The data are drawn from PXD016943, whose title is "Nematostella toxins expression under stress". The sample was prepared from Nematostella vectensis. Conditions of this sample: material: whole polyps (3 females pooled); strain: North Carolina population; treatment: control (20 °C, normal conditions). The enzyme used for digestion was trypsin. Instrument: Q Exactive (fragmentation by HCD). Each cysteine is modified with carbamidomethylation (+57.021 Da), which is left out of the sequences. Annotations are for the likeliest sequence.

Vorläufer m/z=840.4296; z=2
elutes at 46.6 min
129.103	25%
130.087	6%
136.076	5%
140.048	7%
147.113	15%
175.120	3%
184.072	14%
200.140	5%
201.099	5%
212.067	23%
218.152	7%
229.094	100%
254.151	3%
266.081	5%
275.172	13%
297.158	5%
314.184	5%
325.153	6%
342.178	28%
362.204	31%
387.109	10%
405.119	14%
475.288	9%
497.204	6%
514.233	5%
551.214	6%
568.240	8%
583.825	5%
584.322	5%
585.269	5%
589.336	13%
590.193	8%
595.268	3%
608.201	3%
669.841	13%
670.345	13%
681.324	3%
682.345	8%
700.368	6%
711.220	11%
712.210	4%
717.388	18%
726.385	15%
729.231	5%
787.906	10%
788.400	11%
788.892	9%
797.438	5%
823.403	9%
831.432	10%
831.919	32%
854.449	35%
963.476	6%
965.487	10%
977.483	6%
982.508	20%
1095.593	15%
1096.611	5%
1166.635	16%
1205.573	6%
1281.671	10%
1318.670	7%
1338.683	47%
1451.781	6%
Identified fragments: {"y1 +K": 147.113, "y2 +A": 218.152, "y3 +G": 275.172, "y4 +S": 362.204, "y5 +I": 475.288, "y6 +N": 589.336, "y7 +Q": 717.388, "y8 +H": 854.449, "y9 +Q": 982.508, "y10 +L": 1095.593, "y11 +A": 1166.635, "y11^2+": 583.825, "y12 +D": 1281.671, "y13 +G": 1338.683, "y13^2+": 669.841, "y14 +I": 1451.781, "y14^2+": 726.385, "b2 +NN": 229.094, "b3 +I": 342.178, "b5 +GD": 514.233, "b6 +A": 585.269, "b9 +LQH": 963.476, "b11 +QN": 1205.573, "b12 +I": 1318.670, "y1-18": 129.103, "y1-17": 130.087, "y2-18": 200.140, "y7-17": 700.368, "y9-17": 965.487, "b2-17": 212.067, "b3-17": 325.153, "b5-17": 497.204, "b6-17": 568.240, "b7-17": 681.324, "a2": 201.099, "a3": 314.184, "prec-18^2+": 831.432, "prec-17^2+": 831.919, "y11^2+ 13C": 584.322, "y13^2+ 13C": 670.345}
Likeliest peptide: NNIGDALQHQNISGAK
How sure: firm, 99%
Calculated mass: 1678.8387 Da; Precursor mass error: +3.5 ppm; Explained intensity: 79%; Bonds covered: 14 of 15; Organism: Nematostella vectensis; Precursor neutral mass: 1678.845 Da